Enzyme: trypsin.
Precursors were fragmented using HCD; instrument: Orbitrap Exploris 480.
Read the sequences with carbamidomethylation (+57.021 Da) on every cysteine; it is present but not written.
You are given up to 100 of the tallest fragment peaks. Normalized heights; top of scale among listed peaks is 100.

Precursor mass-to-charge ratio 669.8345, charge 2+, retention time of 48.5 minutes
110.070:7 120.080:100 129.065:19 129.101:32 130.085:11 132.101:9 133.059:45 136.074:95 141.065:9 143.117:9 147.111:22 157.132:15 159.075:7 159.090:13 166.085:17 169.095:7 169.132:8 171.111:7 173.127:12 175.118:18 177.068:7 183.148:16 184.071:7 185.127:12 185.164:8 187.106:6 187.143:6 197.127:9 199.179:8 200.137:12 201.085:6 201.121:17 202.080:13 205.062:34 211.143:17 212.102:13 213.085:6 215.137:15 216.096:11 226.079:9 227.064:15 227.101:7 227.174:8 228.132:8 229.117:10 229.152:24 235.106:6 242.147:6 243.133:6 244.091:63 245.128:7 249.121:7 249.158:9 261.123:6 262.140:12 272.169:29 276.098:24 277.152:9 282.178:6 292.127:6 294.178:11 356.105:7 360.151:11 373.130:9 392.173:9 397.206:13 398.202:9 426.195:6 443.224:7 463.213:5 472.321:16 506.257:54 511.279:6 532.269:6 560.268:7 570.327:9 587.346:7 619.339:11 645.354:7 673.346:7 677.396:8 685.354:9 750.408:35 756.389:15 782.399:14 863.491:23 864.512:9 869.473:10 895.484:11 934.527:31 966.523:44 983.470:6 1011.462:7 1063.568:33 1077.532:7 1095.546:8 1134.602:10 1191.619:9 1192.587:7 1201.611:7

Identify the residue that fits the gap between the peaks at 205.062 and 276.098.
The step is 71.036; alanine (A) has residue mass 71.037 and matches it.

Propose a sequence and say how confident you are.
M(ox)GAEAIYDLLAR (very likely)

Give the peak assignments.
  175.118 y1+
  472.321 y4+
  587.346 y5+
  750.408 y6+
  863.491 y7+
  934.527 y8+
  1063.568 y9+
  1134.602 y10+
  1191.619 y11+
  205.062 b2+
  276.098 b3+
  141.065 b2-CH4SO+
  212.102 b3-CH4SO+
  177.068 a2+
  463.213 int(AIYD)
  136.074 Y immonium

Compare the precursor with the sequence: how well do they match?
The m/z should be 669.8397 in theory, so the error is -7.8 ppm.

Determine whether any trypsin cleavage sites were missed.
Count: 0.

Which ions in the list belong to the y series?
y1, y4, y5, y6, y7, y8, y9, y10 and y11.